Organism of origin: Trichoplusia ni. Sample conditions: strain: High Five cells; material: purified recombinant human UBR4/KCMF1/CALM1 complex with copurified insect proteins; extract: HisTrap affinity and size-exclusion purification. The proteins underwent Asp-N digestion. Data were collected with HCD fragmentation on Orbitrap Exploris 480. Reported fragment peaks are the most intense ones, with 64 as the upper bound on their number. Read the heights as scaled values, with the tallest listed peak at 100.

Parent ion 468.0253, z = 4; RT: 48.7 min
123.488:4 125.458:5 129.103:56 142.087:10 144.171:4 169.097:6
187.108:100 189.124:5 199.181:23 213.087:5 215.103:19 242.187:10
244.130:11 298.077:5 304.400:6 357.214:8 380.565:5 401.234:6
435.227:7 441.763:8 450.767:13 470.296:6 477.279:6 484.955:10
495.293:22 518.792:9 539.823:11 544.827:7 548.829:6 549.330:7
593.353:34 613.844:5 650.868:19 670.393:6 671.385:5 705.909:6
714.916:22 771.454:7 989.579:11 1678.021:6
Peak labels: 187.108 = a2, 189.124 = y2, 213.087 = internal-DP, 215.103 = b2, 242.187 = internal-IK, 244.130 = internal-KD, 357.214 = internal-IKD, 470.296 = internal-IIKD, 495.293 = y9++, 544.827 = y10++, 593.353 = y11++, 650.868 = y12++, 705.909 = y13-H2O++, 714.916 = y13++, 771.454 = y14++, 989.579 = y9
Proposed sequence: DVIIKDPVTGKRETKVA
Conf.: near certain
Modifications: none | Molecular formula: C82H145N23O26 | Backbone bonds with an ion: 8 of 16 | Protein's organism: Trichoplusia ni | Neutral mass: 1868.072 Da | Cleavage: one end was not made by the enzyme | Order not shown by the fragments: D1-V2, T9-K15, V16-A17